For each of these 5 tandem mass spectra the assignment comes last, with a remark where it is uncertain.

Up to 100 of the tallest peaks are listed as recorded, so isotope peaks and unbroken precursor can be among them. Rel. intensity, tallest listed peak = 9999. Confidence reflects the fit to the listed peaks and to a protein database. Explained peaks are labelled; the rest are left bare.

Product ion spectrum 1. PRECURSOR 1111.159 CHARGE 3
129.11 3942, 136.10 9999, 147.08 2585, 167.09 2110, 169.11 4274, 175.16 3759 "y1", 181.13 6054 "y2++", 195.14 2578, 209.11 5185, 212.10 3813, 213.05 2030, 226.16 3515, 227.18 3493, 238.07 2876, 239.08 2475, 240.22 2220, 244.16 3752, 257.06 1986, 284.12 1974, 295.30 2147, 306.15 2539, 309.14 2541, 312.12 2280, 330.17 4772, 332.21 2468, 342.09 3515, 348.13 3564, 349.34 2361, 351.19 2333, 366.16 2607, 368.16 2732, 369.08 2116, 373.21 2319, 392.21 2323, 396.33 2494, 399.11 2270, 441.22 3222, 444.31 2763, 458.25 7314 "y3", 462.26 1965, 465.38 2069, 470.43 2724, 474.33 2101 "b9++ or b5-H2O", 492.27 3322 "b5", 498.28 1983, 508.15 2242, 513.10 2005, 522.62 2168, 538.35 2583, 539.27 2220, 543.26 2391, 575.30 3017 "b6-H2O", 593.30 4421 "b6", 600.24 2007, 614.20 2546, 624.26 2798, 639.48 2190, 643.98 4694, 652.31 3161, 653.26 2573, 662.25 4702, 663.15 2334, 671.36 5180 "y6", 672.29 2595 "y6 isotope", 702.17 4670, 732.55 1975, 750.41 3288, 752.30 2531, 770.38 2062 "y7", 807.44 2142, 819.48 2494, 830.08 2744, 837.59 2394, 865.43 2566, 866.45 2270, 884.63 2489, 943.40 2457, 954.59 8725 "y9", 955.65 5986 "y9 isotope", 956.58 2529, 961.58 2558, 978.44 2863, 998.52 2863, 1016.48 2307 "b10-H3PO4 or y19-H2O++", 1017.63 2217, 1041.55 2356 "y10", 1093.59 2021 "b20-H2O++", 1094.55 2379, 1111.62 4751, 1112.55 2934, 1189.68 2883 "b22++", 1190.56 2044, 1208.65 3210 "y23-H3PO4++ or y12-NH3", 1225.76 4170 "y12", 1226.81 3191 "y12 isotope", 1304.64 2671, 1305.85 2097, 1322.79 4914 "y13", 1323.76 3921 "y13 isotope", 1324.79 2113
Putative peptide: GTPVHTPKES[Phospho]PAGT[Phospho]PNPT[Phospho]PPSSPSVGGVPWR (confidence 0.50) / GTPVHT[Phospho]PKESPAGT[Phospho]PNPT[Phospho]PPSSPSVGGVPWR (confidence 0.20) / GTPVHT[Phospho]PKES[Phospho]PAGT[Phospho]PNPTPPSSPSVGGVPWR (confidence 0.05) / GT[Phospho]PVHTPKESPAGT[Phospho]PNPT[Phospho]PPSSPSVGGVPWR (confidence 0.05)
Same sequence; the site is what is uncertain.
Protein match: Serine/threonine-protein kinase BRSK2 (Brsk2, Q69Z98)
Measured neutral mass: 3330.455 Da

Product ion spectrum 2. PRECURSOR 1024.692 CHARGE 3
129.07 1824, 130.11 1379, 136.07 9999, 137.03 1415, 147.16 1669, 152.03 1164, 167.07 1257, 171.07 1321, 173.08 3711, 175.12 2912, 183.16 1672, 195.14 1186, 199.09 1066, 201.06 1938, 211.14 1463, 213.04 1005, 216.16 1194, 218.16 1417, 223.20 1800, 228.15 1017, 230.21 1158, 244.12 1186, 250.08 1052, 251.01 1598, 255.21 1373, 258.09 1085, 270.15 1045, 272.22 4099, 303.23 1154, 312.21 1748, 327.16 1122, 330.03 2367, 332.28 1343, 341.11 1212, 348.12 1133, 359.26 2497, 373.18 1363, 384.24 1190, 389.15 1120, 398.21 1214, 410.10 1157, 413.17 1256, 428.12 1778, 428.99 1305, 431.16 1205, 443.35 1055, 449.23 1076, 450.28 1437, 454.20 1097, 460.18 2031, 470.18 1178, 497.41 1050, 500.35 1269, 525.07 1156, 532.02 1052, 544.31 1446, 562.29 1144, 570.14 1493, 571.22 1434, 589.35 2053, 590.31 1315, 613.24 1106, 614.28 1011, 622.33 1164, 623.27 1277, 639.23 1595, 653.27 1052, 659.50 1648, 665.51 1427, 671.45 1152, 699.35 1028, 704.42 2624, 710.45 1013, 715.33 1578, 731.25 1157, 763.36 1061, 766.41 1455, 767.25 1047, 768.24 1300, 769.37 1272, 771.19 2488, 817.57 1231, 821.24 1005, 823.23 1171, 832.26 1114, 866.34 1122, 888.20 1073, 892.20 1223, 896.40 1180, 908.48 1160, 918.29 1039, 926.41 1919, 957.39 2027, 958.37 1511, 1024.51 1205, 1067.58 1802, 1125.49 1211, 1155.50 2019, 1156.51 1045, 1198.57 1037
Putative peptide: no peptide assigned
Measured neutral mass: 3071.054 Da

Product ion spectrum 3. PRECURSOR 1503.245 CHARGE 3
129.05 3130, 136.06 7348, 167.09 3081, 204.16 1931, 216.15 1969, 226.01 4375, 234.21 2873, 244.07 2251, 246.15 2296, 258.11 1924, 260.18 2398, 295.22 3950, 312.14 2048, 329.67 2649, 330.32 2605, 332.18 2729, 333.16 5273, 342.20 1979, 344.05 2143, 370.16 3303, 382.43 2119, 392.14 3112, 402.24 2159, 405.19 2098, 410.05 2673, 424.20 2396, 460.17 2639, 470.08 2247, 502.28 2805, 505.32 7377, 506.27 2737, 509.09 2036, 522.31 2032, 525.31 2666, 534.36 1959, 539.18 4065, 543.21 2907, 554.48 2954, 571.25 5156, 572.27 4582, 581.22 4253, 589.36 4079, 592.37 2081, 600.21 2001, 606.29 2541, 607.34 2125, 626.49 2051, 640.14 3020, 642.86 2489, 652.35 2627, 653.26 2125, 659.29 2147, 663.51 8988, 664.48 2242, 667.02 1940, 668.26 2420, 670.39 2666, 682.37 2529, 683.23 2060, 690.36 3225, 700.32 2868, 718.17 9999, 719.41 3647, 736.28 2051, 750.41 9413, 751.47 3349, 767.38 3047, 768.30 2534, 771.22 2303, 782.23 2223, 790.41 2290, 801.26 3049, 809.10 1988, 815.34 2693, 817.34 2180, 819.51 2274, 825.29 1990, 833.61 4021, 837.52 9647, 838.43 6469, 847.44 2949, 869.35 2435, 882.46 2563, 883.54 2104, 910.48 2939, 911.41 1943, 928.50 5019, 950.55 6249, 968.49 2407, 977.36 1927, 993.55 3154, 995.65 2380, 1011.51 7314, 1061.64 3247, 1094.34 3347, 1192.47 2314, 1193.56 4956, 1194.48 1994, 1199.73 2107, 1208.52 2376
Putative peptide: no confident match
Measured neutral mass: 4506.713 Da

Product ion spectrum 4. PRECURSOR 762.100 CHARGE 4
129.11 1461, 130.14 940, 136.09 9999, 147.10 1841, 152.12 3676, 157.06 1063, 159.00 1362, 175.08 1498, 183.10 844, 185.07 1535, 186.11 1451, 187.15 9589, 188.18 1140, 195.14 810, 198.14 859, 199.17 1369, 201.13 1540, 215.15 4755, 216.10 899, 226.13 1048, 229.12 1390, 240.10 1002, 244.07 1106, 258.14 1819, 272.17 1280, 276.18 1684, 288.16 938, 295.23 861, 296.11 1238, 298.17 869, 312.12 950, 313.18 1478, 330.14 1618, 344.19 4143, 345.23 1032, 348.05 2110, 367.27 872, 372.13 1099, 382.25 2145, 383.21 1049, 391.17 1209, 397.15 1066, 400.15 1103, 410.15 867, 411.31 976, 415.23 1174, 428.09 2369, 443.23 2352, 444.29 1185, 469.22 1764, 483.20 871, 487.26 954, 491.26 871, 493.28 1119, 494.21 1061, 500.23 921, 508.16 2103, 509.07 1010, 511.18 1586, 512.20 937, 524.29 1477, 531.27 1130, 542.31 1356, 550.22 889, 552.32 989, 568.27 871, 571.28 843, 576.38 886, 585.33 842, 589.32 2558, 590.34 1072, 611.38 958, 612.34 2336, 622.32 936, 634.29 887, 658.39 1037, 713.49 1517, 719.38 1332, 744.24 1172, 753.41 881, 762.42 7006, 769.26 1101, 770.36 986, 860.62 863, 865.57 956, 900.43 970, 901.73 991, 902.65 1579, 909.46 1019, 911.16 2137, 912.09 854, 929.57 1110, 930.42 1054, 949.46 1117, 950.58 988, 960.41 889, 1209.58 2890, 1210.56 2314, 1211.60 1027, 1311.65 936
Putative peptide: no confident match
Measured neutral mass: 3044.371 Da

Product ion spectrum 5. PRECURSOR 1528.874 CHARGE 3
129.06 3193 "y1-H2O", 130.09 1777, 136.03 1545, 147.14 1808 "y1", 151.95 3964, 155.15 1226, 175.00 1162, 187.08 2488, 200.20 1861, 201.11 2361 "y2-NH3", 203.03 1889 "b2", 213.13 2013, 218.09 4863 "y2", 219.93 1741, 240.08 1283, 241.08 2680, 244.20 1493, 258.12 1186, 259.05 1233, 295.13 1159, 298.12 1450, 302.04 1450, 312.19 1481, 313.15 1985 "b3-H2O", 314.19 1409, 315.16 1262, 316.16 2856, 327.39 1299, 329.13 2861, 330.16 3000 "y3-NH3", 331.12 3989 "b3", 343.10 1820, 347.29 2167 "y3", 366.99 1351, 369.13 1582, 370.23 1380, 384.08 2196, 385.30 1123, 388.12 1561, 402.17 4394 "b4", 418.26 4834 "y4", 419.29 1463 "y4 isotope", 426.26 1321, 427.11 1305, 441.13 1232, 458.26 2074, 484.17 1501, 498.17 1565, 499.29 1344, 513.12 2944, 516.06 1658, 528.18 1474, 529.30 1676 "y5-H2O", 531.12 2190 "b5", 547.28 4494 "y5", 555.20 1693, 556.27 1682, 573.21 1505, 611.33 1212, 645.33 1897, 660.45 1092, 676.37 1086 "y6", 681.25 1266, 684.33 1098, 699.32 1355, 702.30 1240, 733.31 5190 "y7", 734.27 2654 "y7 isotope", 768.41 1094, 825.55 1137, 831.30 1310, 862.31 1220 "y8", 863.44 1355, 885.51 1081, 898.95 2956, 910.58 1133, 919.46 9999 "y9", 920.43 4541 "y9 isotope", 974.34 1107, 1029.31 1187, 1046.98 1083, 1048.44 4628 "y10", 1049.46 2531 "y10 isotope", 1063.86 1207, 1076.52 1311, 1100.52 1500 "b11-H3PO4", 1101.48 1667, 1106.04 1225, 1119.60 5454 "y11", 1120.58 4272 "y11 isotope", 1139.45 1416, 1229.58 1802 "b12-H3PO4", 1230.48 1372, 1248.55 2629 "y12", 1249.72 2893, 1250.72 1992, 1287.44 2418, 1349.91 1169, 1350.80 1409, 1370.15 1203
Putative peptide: SDQAEEGGS[Phospho]EKEGS[Phospho]S[Phospho]EKDEGEQEEEEGETEAEGEGEEAEAK (confidence 0.85) / SDQAEEGGS[Phospho]EKEGS[Phospho]SEKDEGEQEEEEGET[Phospho]EAEGEGEEAEAK (confidence 0.05) / SDQAEEGGS[Phospho]EKEGSS[Phospho]EKDEGEQEEEEGET[Phospho]EAEGEGEEAEAK (confidence 0.05)
Same sequence; the site is what is uncertain.
PTMs: phosphorylation on S9, phosphorylation on S14 and phosphorylation on S15
Protein match: Neurofilament medium polypeptide (Nefm, P08553)
Measured neutral mass: 4583.600 Da
Residues whose order the peaks leave open: S1-D2, E6-T29

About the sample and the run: The sample material stems from Mus musculus. Mass spectrometer: Orbitrap Fusion Lumos. Fragment masses are of low resolution, good to about 0.5 m/z.